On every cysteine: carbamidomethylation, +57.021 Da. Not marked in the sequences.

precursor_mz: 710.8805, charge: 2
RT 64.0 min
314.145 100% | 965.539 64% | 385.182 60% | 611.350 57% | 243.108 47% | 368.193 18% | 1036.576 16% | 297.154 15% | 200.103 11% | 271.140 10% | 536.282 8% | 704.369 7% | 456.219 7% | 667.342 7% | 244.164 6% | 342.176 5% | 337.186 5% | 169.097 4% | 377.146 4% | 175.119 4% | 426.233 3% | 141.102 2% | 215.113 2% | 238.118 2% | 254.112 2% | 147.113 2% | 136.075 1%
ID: [Carbamyl]-AQAAAPASVPAQAPK [highly likely]
Modified residues: carbamylation on the N-terminus | Chemical formula: C61H101N19O20 | Theoretical neutral mass: 1419.7470 Da | Intensity explained: 92% | Taxon: Homo sapiens | Measured neutral mass: 1419.746 Da | Order not fixed by the main ion series: A1-Q2, P6-V9, P10-A13
Fragment ions:
ion	m/z
internal AP-CO	141.102
y1	147.113
internal AP	169.097
internal QA	200.103
a2	215.113
b2	243.108
y2	244.164
internal QAA	271.140
internal PAQ	297.154
b3	314.145
internal QAAA	342.176
internal PAQA	368.193
b4	385.182
y4-NH3	426.233
b5	456.219
y6	611.350
y10	965.539
y11	1036.576

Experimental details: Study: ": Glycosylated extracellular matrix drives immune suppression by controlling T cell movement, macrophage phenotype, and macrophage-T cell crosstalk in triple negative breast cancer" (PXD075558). Derived from Homo sapiens. Proteins were subjected to digestion with trypsin. These spectra were measured on Q Exactive.